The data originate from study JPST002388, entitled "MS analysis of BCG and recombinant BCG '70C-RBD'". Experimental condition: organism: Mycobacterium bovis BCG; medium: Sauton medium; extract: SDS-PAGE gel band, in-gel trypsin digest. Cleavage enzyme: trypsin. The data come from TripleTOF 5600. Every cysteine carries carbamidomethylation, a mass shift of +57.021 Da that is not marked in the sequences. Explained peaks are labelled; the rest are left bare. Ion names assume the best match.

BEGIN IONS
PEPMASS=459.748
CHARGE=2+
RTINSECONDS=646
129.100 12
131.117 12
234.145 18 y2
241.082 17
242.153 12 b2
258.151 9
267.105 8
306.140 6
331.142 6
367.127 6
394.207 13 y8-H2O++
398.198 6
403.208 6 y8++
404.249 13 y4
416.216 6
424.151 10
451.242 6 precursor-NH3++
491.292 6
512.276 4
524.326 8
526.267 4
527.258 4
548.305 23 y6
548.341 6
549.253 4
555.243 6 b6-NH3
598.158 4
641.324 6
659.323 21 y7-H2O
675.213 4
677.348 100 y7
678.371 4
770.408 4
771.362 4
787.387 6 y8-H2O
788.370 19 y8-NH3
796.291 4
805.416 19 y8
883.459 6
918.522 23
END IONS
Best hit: IQEGSGLSK (near certain)
PTMs: none; Backbone bonds with an ion: 5 of 8; Neutral mass: 917.481 Da; Stretches of unproven order: G4-S5, G6-L7, S8-K9